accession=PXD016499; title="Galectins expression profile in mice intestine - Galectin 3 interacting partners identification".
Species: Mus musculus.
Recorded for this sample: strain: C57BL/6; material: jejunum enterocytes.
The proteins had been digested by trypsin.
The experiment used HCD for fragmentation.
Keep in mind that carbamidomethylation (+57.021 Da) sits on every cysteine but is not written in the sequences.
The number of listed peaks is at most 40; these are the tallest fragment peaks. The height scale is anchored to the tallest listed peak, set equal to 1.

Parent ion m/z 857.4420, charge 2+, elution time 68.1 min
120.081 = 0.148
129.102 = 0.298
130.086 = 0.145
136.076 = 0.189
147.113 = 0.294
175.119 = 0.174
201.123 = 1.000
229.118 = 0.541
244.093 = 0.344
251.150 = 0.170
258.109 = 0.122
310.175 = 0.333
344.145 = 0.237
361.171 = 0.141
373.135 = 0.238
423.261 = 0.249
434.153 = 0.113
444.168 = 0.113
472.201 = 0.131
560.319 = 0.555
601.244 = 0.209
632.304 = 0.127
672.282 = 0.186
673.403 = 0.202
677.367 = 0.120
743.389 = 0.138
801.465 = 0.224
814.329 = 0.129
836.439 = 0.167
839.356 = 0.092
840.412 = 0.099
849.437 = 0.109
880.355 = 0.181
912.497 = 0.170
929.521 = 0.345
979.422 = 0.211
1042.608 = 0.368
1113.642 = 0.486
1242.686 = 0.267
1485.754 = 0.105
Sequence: DIDQEALQQIHLYK
Posterior probability: 0.99
Modifications: none | Matched intensity: 81% | Cleavages seen: 12 of 13 | Protein: RIKEN cDNA 2700097O09 gene (2700097O09Rik, Q6PGK3) | Protein positions: 286-299 | Protein's organism: Mus musculus
Peak labels: y1 (147.113), y2 (310.175), y3 (423.261), y4 (560.319), y5 (673.403), y6 (801.465), y7 (929.521), y8 (1042.608), y9 (1113.642), y10 (1242.686), y12 (1485.754), y12(2+) (743.389), b2 (229.118), b3 (344.145), b4 (472.201), b5 (601.244), b6 (672.282), y1-18 (129.102), y1-17 (130.086), y7-17 (912.497), y11-17(2+) (677.367), a2 (201.123), int(DQ) (244.093), int(IH) (251.150), int(QE) (258.109), int(DQE) (373.135), imm Y (136.076)